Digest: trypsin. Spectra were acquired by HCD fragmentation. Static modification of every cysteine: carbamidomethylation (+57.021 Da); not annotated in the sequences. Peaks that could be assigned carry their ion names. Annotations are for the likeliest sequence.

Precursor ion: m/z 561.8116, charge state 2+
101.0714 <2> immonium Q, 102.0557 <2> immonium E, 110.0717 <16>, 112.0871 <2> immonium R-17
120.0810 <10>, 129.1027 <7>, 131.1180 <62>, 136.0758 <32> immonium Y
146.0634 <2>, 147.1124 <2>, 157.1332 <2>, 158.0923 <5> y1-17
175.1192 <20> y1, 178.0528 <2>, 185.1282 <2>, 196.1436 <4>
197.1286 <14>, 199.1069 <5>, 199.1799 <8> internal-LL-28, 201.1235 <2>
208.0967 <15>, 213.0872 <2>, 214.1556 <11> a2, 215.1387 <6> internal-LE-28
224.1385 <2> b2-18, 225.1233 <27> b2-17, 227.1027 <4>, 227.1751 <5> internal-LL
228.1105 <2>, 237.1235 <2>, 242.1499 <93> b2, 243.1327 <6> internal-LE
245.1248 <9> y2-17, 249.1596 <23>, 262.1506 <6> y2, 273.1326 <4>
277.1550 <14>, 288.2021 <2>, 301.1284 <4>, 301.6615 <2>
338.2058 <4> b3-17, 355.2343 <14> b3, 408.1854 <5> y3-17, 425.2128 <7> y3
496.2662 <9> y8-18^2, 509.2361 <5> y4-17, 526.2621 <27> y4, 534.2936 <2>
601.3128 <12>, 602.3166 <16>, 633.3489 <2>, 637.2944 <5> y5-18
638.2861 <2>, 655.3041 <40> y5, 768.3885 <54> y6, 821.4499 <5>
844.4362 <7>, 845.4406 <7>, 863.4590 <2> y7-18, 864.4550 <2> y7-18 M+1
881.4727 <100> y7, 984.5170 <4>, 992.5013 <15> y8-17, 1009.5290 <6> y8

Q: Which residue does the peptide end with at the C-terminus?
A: The residue is arginine (R).

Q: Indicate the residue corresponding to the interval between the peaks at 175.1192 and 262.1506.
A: A difference of 87.0314 is observed; it matches serine (S), residue mass 87.0320.

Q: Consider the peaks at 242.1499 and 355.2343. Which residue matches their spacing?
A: The gap comes to 113.0844. The residue that fits is leucine or isoleucine (L/I), residue mass 113.0841.

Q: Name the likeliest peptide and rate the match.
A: LQLLETYSR
Confidence in the match: confident